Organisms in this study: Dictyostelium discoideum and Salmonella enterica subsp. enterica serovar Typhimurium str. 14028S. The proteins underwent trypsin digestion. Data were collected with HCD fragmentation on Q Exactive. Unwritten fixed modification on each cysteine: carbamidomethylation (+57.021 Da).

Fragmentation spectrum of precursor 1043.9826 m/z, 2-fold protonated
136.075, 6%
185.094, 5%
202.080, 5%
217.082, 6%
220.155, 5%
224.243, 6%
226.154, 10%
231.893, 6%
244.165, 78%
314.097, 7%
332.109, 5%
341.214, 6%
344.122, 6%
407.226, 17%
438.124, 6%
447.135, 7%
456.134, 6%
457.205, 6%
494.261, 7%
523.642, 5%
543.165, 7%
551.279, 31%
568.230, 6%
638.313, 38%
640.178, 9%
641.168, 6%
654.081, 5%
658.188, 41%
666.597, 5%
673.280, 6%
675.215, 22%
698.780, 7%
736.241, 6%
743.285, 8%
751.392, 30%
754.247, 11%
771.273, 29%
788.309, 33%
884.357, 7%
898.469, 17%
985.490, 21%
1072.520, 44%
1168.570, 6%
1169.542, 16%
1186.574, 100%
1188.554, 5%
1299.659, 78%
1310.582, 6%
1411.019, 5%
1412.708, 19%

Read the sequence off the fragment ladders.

The precursor's neutral mass is 2085.951 Da, given m/z 1043.9826 and charge 2+.

y series, read from the C-terminus, beginning at water plus a proton (19.018):
y2 244.165: +225.147 = tentatively K + P, order unknown
y3 407.226: +163.061 = Y
y4 494.261: +87.035 = S
y5 551.279: +57.018 = G
y6 638.313: +87.034 = S
y7 751.392: +113.079 = L/I
y8 898.469: +147.077 = F
y9 985.490: +87.021 = S
y10 1072.520: +87.030 = S
y11 1186.574: +114.054 = N
y12 1299.659: +113.085 = L/I
Delta mass, final y ion to intact peptide (MH+): 787.30 = a gap of unknown composition

b ladder, starting at 1.007 for a proton, read from the N-terminus:
b? 332.109: +331.102 = a gap of unknown composition
b? 447.135: +115.026 = D
b? 675.215: +228.080 = tentatively M + P, or N + N, order unknown
b? 788.309: +113.094 = L/I

Combined: [331.102]D[228.080]LLNSSFLSGSY[225.147]. These steps give only the mass of each gap. Mass does not tell L from I, so L stands for either.

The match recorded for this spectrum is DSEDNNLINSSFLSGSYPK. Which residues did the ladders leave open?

The gap of 331.102 is DSE, calculated 331.102.
The gap of 228.080 is NN, calculated 228.086.
The gap of 225.147 is PK, calculated 225.148.
Whole peptide: calculated 2085.949 Da, measured 2085.951.

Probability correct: 99%
Labelled peaks:
| m/z | ion |
|---|---|
| 136.075 | immonium Y |
| 202.080 | int. NS |
| 217.082 | int. SE |
| 226.154 | y2-18 |
| 244.165 | y2 |
| 314.097 | b3-18 |
| 332.109 | b3 |
| 344.122 | int. DNN |
| 407.226 | y3 |
| 447.135 | b4 |
| 457.205 | int. DNNL |
| 494.261 | y4 |
| 543.165 | b5-18 |
| 551.279 | y5 |
| 638.313 | y6 |
| 658.188 | b6-17 |
| 675.215 | b6 |
| 751.392 | y7 |
| 771.273 | b7-17 |
| 788.309 | b7 |
| 884.357 | b8-17 |
| 898.469 | y8 |
| 985.490 | y9 |
| 1072.520 | y10 |
| 1168.570 | y11-18 |
| 1169.542 | y11-17 |
| 1186.574 | y11 |
| 1299.659 | y12 |